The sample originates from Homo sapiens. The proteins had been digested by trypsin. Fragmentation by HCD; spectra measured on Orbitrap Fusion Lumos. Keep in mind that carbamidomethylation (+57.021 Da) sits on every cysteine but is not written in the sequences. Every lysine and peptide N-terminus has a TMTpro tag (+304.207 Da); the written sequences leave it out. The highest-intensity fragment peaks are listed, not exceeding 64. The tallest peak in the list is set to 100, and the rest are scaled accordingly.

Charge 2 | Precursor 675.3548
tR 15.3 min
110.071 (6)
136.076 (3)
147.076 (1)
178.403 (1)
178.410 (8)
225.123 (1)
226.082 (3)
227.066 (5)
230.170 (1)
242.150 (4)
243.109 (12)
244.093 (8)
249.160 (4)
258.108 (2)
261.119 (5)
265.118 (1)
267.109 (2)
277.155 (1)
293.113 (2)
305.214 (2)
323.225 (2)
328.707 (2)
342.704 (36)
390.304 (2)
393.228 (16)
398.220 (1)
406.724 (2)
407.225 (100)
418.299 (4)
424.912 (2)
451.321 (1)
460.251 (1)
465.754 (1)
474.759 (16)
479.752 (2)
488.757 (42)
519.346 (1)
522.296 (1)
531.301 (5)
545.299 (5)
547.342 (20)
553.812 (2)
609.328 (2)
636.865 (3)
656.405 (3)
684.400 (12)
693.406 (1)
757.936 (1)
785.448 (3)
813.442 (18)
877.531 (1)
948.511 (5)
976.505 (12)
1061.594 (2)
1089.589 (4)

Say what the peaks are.
261.119 y2 +QN, 418.299 b1 +L, 547.342 b2 +E, 684.400 b3 +H, 813.442 b4 +E, 407.225 b4++, 976.505 b5 +Y, 488.757 b5++, 1089.589 b6 +I, 545.299 b6++, 609.328 b7++ +Q, 243.109 y2-H2O, 244.093 y2-NH3, 398.220 b4-H2O++, 479.752 b5-H2O++, 390.304 a1, 519.346 a2, 656.405 a3, 785.448 a4, 948.511 a5, 1061.594 a6, 242.150 internal-IQ, 249.160 internal-YI-CO, 265.118 internal-EY-CO, 267.109 internal-EH, 277.155 internal-YI, 293.113 internal-EY, 110.071 imm H, 136.076 imm Y, 305.214 intact tag

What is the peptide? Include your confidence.
LEHEYIQN (prob. 99%)

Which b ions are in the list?
b1, b2, b3, b4, b5, b6 and b7.